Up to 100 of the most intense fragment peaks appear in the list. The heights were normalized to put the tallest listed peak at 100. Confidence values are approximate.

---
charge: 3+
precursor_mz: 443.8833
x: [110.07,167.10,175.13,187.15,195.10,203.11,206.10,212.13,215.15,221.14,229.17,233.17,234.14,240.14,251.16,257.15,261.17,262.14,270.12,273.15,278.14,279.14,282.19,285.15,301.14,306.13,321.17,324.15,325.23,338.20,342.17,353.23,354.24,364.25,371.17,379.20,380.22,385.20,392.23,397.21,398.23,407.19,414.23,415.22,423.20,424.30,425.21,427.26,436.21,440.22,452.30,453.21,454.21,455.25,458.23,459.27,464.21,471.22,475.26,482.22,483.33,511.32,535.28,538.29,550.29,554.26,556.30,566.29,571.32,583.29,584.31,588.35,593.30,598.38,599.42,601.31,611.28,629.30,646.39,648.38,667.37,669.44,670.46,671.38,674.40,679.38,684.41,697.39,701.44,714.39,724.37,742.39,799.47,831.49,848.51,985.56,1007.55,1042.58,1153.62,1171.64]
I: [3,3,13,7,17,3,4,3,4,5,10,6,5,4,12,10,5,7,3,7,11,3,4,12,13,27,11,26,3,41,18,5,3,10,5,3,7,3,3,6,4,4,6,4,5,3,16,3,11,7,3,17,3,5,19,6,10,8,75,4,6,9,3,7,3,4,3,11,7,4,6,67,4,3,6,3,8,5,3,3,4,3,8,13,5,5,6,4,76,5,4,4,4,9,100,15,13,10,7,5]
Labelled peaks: 175.13 y1, 338.20 y2, 475.26 y3, 588.35 y4, 701.44 y5, 848.51 y6, 985.56 y7, 1042.58 y8, 1171.64 y9, 482.22 b5, 629.30 b6, 742.39 b7, 321.17 y2-NH3, 458.23 y3-NH3, 571.32 y4-NH3, 831.49 y6-NH3, 270.12 b3-H2O, 464.21 b5-H2O, 611.28 b6-H2O, 306.13 b6-H2O++, 724.37 b7-H2O, 425.21 y10+++ or y6++, 110.07 Imm-H, 459.27 y3-NH3 iso1
ID: GTEGHFLLHYR [99%]
Modifications: none
Chemical formula: C61H88N18O16
Precursor error: -25.9 ppm
Explained intensity: 53%
Backbone bonds with an ion: 9 of 10
Source protein: Saxitoxin and tetrodotoxin-binding protein 1-like (LOC115577674, A0A671UWA6)
Species: Sparus aurata
Order not fixed by the main ion series: G1-T2

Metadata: The sample was obtained from Sparus aurata. The digestion used trypsin. Acquired on Q-Tof Ultima. The fragment scans are low resolution (about ±0.5 m/z).